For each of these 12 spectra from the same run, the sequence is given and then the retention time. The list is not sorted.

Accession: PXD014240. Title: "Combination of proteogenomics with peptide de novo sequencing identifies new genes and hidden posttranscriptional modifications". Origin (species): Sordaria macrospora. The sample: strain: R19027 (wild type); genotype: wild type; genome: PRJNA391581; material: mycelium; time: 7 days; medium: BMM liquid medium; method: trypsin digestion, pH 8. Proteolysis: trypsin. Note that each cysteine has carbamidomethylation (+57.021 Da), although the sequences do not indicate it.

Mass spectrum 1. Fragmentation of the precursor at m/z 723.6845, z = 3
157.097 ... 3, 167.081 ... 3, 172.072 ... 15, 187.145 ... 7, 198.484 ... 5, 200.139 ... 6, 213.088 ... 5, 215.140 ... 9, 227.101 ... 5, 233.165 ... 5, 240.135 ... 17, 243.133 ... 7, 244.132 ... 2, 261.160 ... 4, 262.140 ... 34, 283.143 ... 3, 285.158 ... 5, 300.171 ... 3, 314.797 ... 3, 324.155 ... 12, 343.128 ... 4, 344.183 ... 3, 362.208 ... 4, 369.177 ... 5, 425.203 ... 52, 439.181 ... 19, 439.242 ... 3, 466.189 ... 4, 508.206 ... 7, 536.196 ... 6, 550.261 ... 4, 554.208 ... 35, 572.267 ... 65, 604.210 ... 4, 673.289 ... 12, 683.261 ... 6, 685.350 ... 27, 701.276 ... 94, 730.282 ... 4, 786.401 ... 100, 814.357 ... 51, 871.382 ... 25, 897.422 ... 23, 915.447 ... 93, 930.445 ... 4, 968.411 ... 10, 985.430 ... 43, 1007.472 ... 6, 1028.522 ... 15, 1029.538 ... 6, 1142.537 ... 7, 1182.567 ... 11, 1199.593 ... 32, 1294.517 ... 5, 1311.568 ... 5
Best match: GVPPEDDFLGNLETLFYDK - 99%
Ion assignments: 262.140 = y2 +DK, 425.203 = y3 +Y, 572.267 = y4 +F, 685.350 = y5 +L, 786.401 = y6 +T, 915.447 = y7 +E, 1028.522 = y8 +L, 1199.593 = y10 +GN, 157.097 = b2 +GV, 244.132 = y2-H2O, 897.422 = y7-H2O, 1182.567 = y10-NH3, 172.072 = int GN, 187.145 = int TL-CO, 215.140 = int TL, 227.101 = int PE, 233.165 = int FL-CO, 243.133 = int LE, 261.160 = int FL, 324.155 = int PPE, 344.183 = int LET, 362.208 = int TLF, 439.181 = int PPED, 554.208 = int PPEDD, 701.276 = int PPEDDF
RT (min): 107.6

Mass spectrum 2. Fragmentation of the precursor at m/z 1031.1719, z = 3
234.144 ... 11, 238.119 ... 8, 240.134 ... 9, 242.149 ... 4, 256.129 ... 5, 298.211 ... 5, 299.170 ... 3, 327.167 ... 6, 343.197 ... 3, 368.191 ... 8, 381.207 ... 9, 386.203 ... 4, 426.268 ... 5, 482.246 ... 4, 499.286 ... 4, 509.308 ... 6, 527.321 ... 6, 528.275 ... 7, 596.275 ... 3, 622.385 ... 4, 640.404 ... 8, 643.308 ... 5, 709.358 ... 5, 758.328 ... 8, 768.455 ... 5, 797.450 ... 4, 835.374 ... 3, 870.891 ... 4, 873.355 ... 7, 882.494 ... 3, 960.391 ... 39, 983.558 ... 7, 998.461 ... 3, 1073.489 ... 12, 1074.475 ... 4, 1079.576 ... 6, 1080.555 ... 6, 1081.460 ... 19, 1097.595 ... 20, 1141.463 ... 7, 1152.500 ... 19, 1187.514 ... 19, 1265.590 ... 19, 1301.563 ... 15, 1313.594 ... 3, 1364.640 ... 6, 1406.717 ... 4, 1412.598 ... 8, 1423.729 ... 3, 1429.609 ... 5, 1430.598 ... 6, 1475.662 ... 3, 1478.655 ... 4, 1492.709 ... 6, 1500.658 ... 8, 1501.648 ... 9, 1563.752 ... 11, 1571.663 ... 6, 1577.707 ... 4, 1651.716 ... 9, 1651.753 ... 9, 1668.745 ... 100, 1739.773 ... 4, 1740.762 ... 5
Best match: IAIQTLQNTNPSAAPAAQNNLSDDDFFSK - 99%
Ion assignments: 234.144 = y2 +SK, 381.207 = y3 +F, 528.275 = y4 +F, 643.308 = y5 +D, 758.328 = y6 +D, 873.355 = y7 +D, 960.391 = y8 +S, 1073.489 = y9 +L, 1187.514 = y10 +N, 1301.563 = y11 +N, 1429.609 = y12 +Q, 1500.658 = y13 +A, 1668.745 = y15 +PA, 1739.773 = y16 +A, 298.211 = b3 +IAI, 426.268 = b4 +Q, 527.321 = b5 +T, 640.404 = b6 +L, 768.455 = b7 +Q, 882.494 = b8 +N, 983.558 = b9 +T, 1097.595 = b10 +N, 1423.729 = b14, 256.129 = y4-NH3++, 1412.598 = y12-NH3, 1651.716 = y15-NH3, 509.308 = b5-H2O, 622.385 = b6-H2O, 1079.576 = b10-H2O, 1080.555 = b10-NH3, 1406.717 = b14-NH3, 240.134 = int AAP, 242.149 = int IQ, 327.167 = int PSAA, 343.197 = int IQT, 368.191 = int PAAQ, 596.275 = int PAAQNN
RT (min): 73.0

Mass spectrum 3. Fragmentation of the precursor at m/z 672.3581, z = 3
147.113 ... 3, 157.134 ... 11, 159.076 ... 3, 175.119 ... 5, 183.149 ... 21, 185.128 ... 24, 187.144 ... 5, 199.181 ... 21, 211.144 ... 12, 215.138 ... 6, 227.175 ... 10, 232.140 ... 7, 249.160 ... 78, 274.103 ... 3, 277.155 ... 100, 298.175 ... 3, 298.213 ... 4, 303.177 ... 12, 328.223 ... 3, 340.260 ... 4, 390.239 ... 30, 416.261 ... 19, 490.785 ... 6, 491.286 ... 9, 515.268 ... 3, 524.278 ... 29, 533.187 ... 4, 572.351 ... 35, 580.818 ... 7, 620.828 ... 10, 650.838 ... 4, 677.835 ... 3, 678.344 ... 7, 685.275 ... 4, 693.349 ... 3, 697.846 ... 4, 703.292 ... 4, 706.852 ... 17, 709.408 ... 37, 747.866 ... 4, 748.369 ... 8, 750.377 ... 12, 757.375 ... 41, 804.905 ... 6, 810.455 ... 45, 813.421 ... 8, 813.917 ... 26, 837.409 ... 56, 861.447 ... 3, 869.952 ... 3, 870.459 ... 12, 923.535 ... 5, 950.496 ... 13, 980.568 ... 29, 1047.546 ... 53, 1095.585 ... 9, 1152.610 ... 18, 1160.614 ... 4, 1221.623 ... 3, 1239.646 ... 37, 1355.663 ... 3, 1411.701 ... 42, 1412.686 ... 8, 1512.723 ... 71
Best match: IYIITGDSGDGLTHGVLAGR - 99%
Ion assignments: 175.119 = y1 +R, 232.140 = y2 +G, 303.177 = y3 +A, 416.261 = y4 +L, 572.351 = y6 +GV, 709.408 = y7 +H, 810.455 = y8 +T, 923.535 = y9 +L, 980.568 = y10 +G, 490.785 = y10++, 1095.585 = y11 +D, 1152.610 = y12 +G, 1239.646 = y13 +S, 677.835 = y14++ +D, 1411.701 = y15 +G, 1512.723 = y16 +T, 813.421 = y17++ +I, 869.952 = y18++ +I, 277.155 = b2 +IY, 390.239 = b3 +I, 1221.623 = y13-H2O, 697.846 = y15-NH3++, 747.866 = y16-H2O++, 748.369 = y16-NH3++, 804.905 = y17-NH3++, 861.447 = y18-NH3++, 249.160 = a2, 157.134 = int LA-CO, 159.076 = int TG, 185.128 = int LA, 187.144 = int IT-CO, 199.181 = int II-CO, 215.138 = int IT, 227.175 = int II, 274.103 = int TGD, 328.223 = int IIT, 491.286 = int YIIT
RT (min): 60.5

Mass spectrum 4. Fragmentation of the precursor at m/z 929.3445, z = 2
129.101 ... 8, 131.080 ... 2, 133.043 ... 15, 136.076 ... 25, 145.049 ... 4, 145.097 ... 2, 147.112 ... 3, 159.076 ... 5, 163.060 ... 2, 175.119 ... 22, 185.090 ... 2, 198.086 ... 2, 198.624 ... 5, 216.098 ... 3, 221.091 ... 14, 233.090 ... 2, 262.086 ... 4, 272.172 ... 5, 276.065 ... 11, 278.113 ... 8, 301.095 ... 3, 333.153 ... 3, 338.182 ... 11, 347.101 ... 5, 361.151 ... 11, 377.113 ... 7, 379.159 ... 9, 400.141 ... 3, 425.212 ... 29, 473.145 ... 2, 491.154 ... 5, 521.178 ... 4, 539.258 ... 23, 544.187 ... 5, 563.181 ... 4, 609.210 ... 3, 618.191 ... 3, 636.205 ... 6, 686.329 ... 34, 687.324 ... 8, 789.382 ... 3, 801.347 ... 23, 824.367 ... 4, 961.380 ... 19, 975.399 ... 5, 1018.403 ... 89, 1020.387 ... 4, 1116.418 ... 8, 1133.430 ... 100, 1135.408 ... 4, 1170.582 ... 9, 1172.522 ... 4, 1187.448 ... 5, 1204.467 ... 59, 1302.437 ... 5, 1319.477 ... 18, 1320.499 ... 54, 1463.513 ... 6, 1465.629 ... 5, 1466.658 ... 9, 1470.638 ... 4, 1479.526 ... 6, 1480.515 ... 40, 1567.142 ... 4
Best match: YGGTCDADGCDFNSYR - 99%
Ion assignments: 175.119 = y1 +R, 338.182 = y2 +Y, 425.212 = y3 +S, 539.258 = y4 +N, 686.329 = y5 +F, 801.347 = y6 +D, 961.380 = y7 +C, 1018.403 = y8 +G, 1133.430 = y9 +D, 1204.467 = y10 +A, 1479.526 = y12 +CD, 221.091 = b2 +YG, 278.113 = b3 +G, 379.159 = b4 +T, 1187.448 = y10-NH3, 361.151 = b4-H2O, 521.178 = b5-H2O, 636.205 = b6-H2O, 131.080 = int GT-CO, 159.076 = int GT, 198.086 = int GGT-H2O, 216.098 = int GGT, 262.086 = int TC, 276.065 = int CD, 347.101 = int CDA, 377.113 = int TCD, 133.043 = immonium C(cam), 136.076 = immonium Y
RT (min): 32.9

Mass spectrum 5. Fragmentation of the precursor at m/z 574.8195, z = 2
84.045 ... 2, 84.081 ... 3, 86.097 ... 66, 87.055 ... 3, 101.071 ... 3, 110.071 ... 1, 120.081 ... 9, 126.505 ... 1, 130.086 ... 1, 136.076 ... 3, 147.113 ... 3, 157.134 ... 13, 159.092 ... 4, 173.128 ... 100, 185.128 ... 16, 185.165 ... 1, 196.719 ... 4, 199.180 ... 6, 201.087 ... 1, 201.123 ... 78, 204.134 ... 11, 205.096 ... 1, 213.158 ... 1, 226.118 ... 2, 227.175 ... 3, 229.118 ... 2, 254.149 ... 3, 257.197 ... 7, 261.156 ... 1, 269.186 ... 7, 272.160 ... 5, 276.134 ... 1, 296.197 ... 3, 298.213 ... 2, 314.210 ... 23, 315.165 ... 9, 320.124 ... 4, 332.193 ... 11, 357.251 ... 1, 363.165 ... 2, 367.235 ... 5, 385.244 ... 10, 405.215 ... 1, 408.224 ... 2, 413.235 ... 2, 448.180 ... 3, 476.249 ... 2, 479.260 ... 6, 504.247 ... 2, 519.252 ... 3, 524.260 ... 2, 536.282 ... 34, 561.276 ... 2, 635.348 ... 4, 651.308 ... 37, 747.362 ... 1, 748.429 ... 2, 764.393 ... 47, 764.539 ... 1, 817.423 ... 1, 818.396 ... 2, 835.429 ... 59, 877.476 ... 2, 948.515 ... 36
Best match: SLLALDGFQGK - 99%
Ion assignments: 147.113 = y1 +K, 204.134 = y2 +G, 332.193 = y3 +Q, 479.260 = y4 +F, 536.282 = y5 +G, 651.308 = y6 +D, 764.393 = y7 +L, 835.429 = y8 +A, 948.515 = y9 +L, 201.123 = b2 +SL, 314.210 = b3 +L, 385.244 = b4 +A, 130.086 = y1-NH3, 315.165 = y3-NH3, 519.252 = y5-NH3, 747.362 = y7-NH3, 817.423 = y8-H2O, 818.396 = y8-NH3, 296.197 = b3-H2O, 367.235 = b4-H2O, 173.128 = a2, 357.251 = a4, 157.134 = int LA-CO, 185.128 = int LA, 199.180 = int LL-CO, 205.096 = int GF, 227.175 = int LL, 229.118 = int LD, 276.134 = int FQ, 298.213 = int LLA, 320.124 = int DGF, 448.180 = int DGFQ, 84.045 = immonium Q-NH3, 84.081 = immonium K-NH3, 86.097 = immonium L/I, 101.071 = immonium Q, 120.081 = immonium F
RT (min): 59.2

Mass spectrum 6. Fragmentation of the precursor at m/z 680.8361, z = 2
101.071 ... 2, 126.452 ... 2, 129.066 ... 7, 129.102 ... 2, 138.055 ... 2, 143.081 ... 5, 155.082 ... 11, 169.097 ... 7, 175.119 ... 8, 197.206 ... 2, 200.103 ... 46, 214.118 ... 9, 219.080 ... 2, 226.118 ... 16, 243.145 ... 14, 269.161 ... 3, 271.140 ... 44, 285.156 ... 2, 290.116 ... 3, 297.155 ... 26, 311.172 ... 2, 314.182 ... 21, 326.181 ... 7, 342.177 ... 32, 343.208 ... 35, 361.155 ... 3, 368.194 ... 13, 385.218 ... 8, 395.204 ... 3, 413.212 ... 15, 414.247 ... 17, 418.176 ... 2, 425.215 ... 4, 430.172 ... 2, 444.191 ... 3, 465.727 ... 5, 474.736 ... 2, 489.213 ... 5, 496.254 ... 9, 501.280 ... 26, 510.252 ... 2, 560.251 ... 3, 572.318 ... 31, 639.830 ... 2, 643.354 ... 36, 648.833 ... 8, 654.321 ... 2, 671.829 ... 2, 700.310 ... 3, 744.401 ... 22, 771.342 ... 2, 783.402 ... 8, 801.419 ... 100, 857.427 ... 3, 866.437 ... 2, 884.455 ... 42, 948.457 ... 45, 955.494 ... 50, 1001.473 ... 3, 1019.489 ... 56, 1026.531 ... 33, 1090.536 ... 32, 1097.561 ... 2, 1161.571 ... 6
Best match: GAAAAAM(ox)GTAASAPAR - 99%
Ion assignments: 175.119 = y1 +R, 343.208 = y3 +PA, 414.247 = y4 +A, 501.280 = y5 +S, 572.318 = y6 +A, 643.354 = y7 +A, 744.401 = y8 +T, 801.419 = y9 +G, 948.457 = y10 +M(ox), 474.736 = y10++, 1019.489 = y11 +A, 510.252 = y11++, 1090.536 = y12 +A, 1161.571 = y13 +A, 129.066 = b2 +GA, 200.103 = b3 +A, 271.140 = b4 +A, 342.177 = b5 +A, 413.212 = b6 +A, 560.251 = b7 +M(ox), 326.181 = y3-NH3, 783.402 = y9-H2O, 884.455 = y10-CH4SO, 465.727 = y10-H2O++, 955.494 = y11-CH4SO, 1001.473 = y11-H2O, 1026.531 = y12-CH4SO, 395.204 = b6-H2O, 496.254 = b7-CH4SO, 654.321 = b9-CH4SO, 700.310 = b9-H2O, 771.342 = b10-H2O, 101.071 = a2, 243.145 = a4, 314.182 = a5, 385.218 = a6, 648.833 = p-CH4SO++, 671.829 = p-H2O++, 143.081 = int AA, 169.097 = int AP, 214.118 = int AAA, 219.080 = int AM(ox), 285.156 = int AAAA, 290.116 = int AAM(ox), 361.155 = int AAAM(ox)
RT (min): 10.7

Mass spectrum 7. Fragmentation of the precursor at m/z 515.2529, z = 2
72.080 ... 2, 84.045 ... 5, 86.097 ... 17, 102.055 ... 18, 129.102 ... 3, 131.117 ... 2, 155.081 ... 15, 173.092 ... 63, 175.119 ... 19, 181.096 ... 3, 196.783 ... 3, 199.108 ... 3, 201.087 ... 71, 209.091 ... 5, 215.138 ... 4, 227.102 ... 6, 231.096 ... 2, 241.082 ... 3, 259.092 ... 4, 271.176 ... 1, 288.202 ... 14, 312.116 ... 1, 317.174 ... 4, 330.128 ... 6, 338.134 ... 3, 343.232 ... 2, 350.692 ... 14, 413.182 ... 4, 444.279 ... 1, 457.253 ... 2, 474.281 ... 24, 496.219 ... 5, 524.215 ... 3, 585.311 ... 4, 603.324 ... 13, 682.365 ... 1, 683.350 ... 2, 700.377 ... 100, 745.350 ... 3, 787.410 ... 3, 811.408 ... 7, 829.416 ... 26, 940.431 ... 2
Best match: AEEPEWIR - 99%
Ion assignments: 175.119 = y1 +R, 288.202 = y2 +I, 474.281 = y3 +W, 603.324 = y4 +E, 700.377 = y5 +P, 350.692 = y5++, 829.416 = y6 +E, 201.087 = b2 +AE, 330.128 = b3 +E, 271.176 = y2-NH3, 457.253 = y3-NH3, 585.311 = y4-H2O, 682.365 = y5-H2O, 683.350 = y5-NH3, 811.408 = y6-H2O, 312.116 = b3-H2O, 173.092 = a2, 199.108 = int EP-CO, 209.091 = int EP-H2O, 227.102 = int EP, 231.096 = int EE-CO, 241.082 = int EE-H2O, 259.092 = int EE, 413.182 = int PEW, 84.045 = immonium E-H2O, 86.097 = immonium L/I, 102.055 = immonium E
RT (min): 33.7

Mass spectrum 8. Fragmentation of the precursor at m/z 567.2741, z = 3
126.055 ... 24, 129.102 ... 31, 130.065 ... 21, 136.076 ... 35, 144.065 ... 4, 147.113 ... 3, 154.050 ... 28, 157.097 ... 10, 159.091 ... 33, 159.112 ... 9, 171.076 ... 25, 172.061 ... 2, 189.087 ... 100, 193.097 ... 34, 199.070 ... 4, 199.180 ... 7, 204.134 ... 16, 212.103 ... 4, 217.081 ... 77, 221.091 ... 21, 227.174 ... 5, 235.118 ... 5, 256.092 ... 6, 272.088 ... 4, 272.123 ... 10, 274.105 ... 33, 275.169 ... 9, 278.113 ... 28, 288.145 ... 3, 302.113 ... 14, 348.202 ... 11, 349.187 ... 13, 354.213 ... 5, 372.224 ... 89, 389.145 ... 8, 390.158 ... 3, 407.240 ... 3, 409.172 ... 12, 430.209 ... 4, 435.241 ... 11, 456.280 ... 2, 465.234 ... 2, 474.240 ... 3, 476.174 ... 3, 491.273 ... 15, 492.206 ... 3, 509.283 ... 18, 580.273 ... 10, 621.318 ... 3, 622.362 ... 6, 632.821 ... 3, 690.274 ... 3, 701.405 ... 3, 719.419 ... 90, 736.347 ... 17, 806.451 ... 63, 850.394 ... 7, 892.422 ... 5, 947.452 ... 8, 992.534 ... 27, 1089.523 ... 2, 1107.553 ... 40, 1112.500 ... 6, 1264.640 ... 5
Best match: SEGYGVDWSPLHPAGK - 99%
Ion assignments: 147.113 = y1 +K, 204.134 = y2 +G, 275.169 = y3 +A, 372.224 = y4 +P, 509.283 = y5 +H, 622.362 = y6 +L, 719.419 = y7 +P, 806.451 = y8 +S, 992.534 = y9 +W, 1107.553 = y10 +D, 217.081 = b2 +SE, 274.105 = b3 +G, 129.102 = y1-H2O, 354.213 = y4-H2O, 199.070 = b2-H2O, 256.092 = b3-H2O, 476.174 = b5-H2O, 690.274 = b7-H2O, 189.087 = a2, 157.097 = int GV, 193.097 = int GY-CO, 221.091 = int GY, 235.118 = int HP, 272.123 = int GVD, 278.113 = int GYG, 302.113 = int DW, 348.202 = int PLH, 389.145 = int DWS, 136.076 = immonium Y, 159.091 = immonium W
RT (min): 48.0

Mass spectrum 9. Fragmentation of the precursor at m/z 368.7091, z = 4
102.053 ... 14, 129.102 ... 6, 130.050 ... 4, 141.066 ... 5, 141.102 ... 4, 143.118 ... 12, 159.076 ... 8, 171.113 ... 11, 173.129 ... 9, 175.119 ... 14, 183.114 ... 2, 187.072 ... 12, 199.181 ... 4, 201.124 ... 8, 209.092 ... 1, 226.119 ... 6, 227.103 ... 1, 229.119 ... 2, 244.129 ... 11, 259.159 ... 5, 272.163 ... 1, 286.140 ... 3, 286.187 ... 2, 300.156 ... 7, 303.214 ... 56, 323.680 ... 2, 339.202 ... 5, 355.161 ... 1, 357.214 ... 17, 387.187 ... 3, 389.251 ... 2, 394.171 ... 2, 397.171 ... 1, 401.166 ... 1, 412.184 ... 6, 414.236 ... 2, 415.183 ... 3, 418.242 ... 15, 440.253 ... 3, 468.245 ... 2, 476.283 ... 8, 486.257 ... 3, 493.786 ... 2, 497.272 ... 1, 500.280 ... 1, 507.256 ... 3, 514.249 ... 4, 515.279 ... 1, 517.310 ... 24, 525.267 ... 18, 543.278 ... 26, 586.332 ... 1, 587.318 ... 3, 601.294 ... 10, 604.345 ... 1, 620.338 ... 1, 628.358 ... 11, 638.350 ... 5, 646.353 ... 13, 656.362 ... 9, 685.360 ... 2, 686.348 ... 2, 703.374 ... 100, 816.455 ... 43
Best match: KDLEGLLGEVDKR - 99%
Ion assignments: 175.119 = y1 +R, 303.214 = y2 +K, 418.242 = y3 +D, 517.310 = y4 +V, 259.159 = y4++, 646.353 = y5 +E, 323.680 = y5++, 703.374 = y6 +G, 816.455 = y7 +L, 493.786 = y9++ +GL, 244.129 = b2 +KD, 357.214 = b3 +L, 486.257 = b4 +E, 543.278 = b5 +G, 656.362 = b6 +L, 286.187 = y2-NH3, 500.280 = y4-NH3, 685.360 = y6-H2O, 686.348 = y6-NH3, 226.119 = b2-H2O, 227.103 = b2-NH3, 339.202 = b3-H2O, 468.245 = b4-H2O, 525.267 = b5-H2O, 638.350 = b6-H2O, 143.118 = int GL-CO, 159.076 = int EG-CO, 171.113 = int GL, 187.072 = int EG, 201.124 = int DL-CO, 229.119 = int DL, 286.140 = int GEV, 300.156 = int LEG, 401.166 = int GEVD, 415.183 = int DLEG
RT (min): 40.9

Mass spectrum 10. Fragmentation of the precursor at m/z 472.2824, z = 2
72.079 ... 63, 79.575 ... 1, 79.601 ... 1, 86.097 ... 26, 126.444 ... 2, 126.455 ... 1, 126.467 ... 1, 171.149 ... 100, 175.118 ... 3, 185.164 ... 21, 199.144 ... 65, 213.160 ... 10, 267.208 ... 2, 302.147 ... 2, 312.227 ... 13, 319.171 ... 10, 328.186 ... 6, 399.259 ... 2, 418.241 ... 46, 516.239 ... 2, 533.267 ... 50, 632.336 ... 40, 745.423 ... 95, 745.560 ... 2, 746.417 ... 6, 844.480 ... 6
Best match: VVLVDVGSR - 99%
Ion assignments: 175.118 = y1 +R, 319.171 = y3 +GS, 418.241 = y4 +V, 533.267 = y5 +D, 632.336 = y6 +V, 745.423 = y7 +L, 844.480 = y8 +V, 199.144 = b2 +VV, 312.227 = b3 +L, 302.147 = y3-NH3, 516.239 = y5-NH3, 171.149 = a2, 185.164 = int VL-CO, 213.160 = int VL, 328.186 = int LVD, 72.079 = immonium V, 86.097 = immonium L/I
RT (min): 36.0

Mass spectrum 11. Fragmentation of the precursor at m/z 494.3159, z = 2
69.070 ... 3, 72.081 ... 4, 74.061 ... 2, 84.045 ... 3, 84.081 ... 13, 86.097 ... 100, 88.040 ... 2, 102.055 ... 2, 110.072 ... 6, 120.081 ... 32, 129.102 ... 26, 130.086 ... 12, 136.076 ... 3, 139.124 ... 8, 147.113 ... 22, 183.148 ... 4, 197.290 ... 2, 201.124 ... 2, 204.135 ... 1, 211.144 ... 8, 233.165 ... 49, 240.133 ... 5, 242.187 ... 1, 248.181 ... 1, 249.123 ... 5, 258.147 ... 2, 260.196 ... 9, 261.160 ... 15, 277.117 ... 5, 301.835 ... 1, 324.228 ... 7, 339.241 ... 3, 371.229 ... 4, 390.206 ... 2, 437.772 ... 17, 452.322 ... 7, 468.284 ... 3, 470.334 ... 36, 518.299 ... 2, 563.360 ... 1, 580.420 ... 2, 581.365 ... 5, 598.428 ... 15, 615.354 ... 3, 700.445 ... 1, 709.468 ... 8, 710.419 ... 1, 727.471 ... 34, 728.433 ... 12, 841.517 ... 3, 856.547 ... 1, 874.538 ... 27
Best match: IFEKPILK - 99%
Ion assignments: 147.113 = y1 +K, 260.196 = y2 +L, 470.334 = y4 +PI, 598.428 = y5 +K, 727.471 = y6 +E, 874.538 = y7 +F, 437.772 = y7++, 261.160 = b2 +IF, 390.206 = b3 +E, 518.299 = b4 +K, 615.354 = b5 +P, 728.433 = b6 +I, 841.517 = b7 +L, 129.102 = y1-H2O, 130.086 = y1-NH3, 242.187 = y2-H2O, 452.322 = y4-H2O, 710.419 = b6-H2O, 233.165 = a2, 183.148 = int PI-CO, 211.144 = int PI, 240.133 = int EK-H2O, 249.123 = int FE-CO, 258.147 = int EK, 277.117 = int FE, 324.228 = int PIL, 339.241 = int KPI, 468.284 = int EKPI, 84.045 = immonium E-H2O, 84.081 = immonium K-NH3, 86.097 = immonium L/I, 102.055 = immonium E, 120.081 = immonium F
RT (min): 26.8

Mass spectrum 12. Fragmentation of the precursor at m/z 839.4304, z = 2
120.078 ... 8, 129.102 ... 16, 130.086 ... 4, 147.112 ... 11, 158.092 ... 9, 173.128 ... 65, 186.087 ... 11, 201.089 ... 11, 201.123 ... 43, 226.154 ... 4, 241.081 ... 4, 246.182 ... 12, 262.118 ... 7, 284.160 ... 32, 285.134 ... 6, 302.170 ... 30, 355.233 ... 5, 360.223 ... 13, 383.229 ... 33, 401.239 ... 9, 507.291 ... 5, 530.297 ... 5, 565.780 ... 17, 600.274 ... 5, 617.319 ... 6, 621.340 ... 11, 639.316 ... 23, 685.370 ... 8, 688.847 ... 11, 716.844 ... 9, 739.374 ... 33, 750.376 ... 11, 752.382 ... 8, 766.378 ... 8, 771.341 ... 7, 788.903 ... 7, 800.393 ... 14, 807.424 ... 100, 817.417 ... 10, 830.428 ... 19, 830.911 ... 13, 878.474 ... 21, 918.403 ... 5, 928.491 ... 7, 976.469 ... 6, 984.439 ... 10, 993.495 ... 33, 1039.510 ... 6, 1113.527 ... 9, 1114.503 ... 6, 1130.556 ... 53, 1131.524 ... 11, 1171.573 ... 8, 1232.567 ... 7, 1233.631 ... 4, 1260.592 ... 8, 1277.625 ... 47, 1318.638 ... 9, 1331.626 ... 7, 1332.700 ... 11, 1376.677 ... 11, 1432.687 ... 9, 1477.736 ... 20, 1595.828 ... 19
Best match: TVTVFHDKENFNVK - 99%
Ion assignments: 147.112 = y1 +K, 246.182 = y2 +V, 360.223 = y3 +N, 507.291 = y4 +F, 621.340 = y5 +N, 750.376 = y6 +E, 878.474 = y7 +K, 993.495 = y8 +D, 1130.556 = y9 +H, 565.780 = y9++, 1277.625 = y10 +F, 639.316 = y10++, 688.847 = y11++ +V, 1477.736 = y12 +T, 739.374 = y12++, 788.903 = y13++ +V, 201.123 = b2 +TV, 302.170 = b3 +T, 401.239 = b4 +V, 685.370 = b6 +FH, 800.393 = b7 +D, 928.491 = b8 +K, 1171.573 = b10 +EN, 1318.638 = b11 +F, 1432.687 = b12 +N, 716.844 = b12++, 766.378 = b13++ +V, 129.102 = y1-H2O, 130.086 = y1-NH3, 976.469 = y8-NH3, 1113.527 = y9-NH3, 1260.592 = y10-NH3, 284.160 = b3-H2O, 383.229 = b4-H2O, 530.297 = b5-H2O, 1039.510 = b9-H2O, 173.128 = a2, 830.428 = p-H2O++, 830.911 = p-NH3++, 262.118 = int NF, 285.134 = int FH
RT (min): 26.5